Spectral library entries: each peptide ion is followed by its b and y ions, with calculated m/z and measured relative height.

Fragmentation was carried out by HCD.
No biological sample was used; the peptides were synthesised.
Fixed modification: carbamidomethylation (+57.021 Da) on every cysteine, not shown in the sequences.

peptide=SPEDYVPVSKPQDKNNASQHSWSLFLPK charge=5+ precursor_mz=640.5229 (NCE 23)
147.113	5	y1
185.092	33	b2
244.166	26	y2
314.135	15	b3
357.250	3	y3
429.162	10	b4
489.276	6	y8^2
592.225	37	b5
600.292	5	b16^3
600.301	5	b11^2
664.330	14	b12^2
665.351	11	y11^2
691.293	27	b6
699.689	26	y18^3
704.434	12	y6
741.354	13	b20^3
757.891	7	y13^2
771.398	23	y20^3
804.420	9	y21^3
836.771	100	y22^3
887.415	6	b8
890.513	8	y7

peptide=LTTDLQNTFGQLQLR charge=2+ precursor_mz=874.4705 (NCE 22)
175.119	26	y1
215.139	10	b2
288.203	41	y2
416.262	48	y3
431.214	33	b4
529.346	46	y4
544.298	37	b5
602.825	7	y10^2
657.404	16	y5
659.367	9	y11^2
672.356	36	b6
714.426	96	y6
716.881	4	y12^2
767.405	49	y13^2
786.399	19	b7
817.928	11	y14^2
861.494	79	y7
887.447	22	b8
962.542	58	y8
1034.515	21	b9
1076.585	100	y9
1091.537	6	b10
1204.643	88	y10
1219.595	16	b11
1317.727	19	y11
1332.679	19	b12
1432.754	15	y12
1460.738	12	b13
1533.802	8	y13
1573.822	11	b14

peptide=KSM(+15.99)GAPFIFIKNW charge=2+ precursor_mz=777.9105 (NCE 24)
205.097	6	y1
216.134	3	b2
319.140	53	y2
363.170	2	b3
420.191	1	b4
424.720	7	b8^2
447.235	64	y3
491.228	31	b5
498.255	19	b9^2
554.797	10	b10^2
560.319	20	y4
588.281	1	b6
618.844	11	b11^2
670.347	1	y11^2
675.866	100	b12^2
707.388	25	y5
713.863	6	y12^2
735.349	12	b7
820.472	10	y6
848.433	44	b8
967.540	2	y7
995.502	42	b9
1064.593	20	y8
1108.586	68	b10
1135.630	1	y9
1192.651	3	y10
1236.681	23	b11
1339.687	1	y11
1426.719	2	y12

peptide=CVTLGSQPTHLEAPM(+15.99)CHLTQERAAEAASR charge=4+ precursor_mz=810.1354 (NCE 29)
175.119	4	y1
260.106	46	b2
361.154	34	b3
404.225	3	y4
474.238	2	b4
531.260	3	b5
595.300	3	y11^2
615.289	12	y16^3
618.292	2	b6
638.969	5	y17^3
651.842	2	y12^2
746.350	3	b7
746.367	3	b14^2
765.364	3	y20^3
800.386	4	y14^2
831.397	21	y22^3
903.094	7	y24^3
922.101	46	y25^3
922.431	100	y16^2
957.949	9	y17^2
959.796	24	y26^3
968.429	2	b17^2
993.478	56	y27^3
1022.470	10	y18^2
1026.501	3	y28^3
1079.012	4	y19^2
1147.542	3	y20^2
1246.592	6	y22^2
1394.673	2	b13

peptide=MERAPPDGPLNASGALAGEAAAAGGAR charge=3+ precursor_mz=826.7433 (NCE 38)
175.119	20	y1
246.156	2	y2
261.090	4	b2
293.144	2	b5^2
303.178	5	y3
341.671	1	b6^2
360.199	13	y4
417.191	21	b3
427.695	9	b8^2
431.236	19	y5
476.221	17	b9^2
488.229	21	b4
502.273	22	y6
532.763	8	b10^2
573.310	31	y7
585.281	9	b5
589.785	11	b11^2
615.315	1	y15^2
625.303	23	b12^2
644.347	49	y8
668.819	2	b13^2
682.334	2	b6
697.330	12	b14^2
732.849	8	b15^2
773.390	18	y9
789.391	6	b16^2
797.361	59	b7
830.411	100	y10
853.420	2	b18^2
854.383	42	b8
901.449	79	y11
996.001	1	y23^2
1014.533	29	y12
1064.519	11	b10
1085.570	8	y13
1142.591	18	y14
1178.562	4	b11
1229.623	17	y15
1249.599	2	b12
1300.660	5	y16
1393.653	2	b14
1414.703	3	y17
1464.690	5	b15

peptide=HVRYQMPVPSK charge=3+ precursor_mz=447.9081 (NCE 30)
147.113	38	y1
234.145	29	y2
237.135	7	b2
264.163	3	y5^2
329.683	1	y6^2
331.198	72	y3
342.682	43	b5^2
393.236	1	b3
408.203	100	b6^2
430.266	3	y4
456.729	94	b7^2
506.263	87	b8^2
527.319	13	y5
553.295	8	y9^2
554.790	1	b9^2
556.299	4	b4
598.306	7	b10^2
602.829	19	y10^2
658.359	3	y6
684.358	19	b5
815.398	50	b6
912.451	1	b7
1011.519	24	b8

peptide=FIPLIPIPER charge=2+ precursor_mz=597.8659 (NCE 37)
175.119	7	y1
261.160	4	b2
304.162	1	y2
306.179	4	y5^2
358.213	2	b3
362.721	1	y6^2
401.214	9	y3
467.790	1	y8^2
471.297	2	b4
514.298	2	y4
611.351	100	y5
724.435	17	y6
837.519	6	y7
934.572	25	y8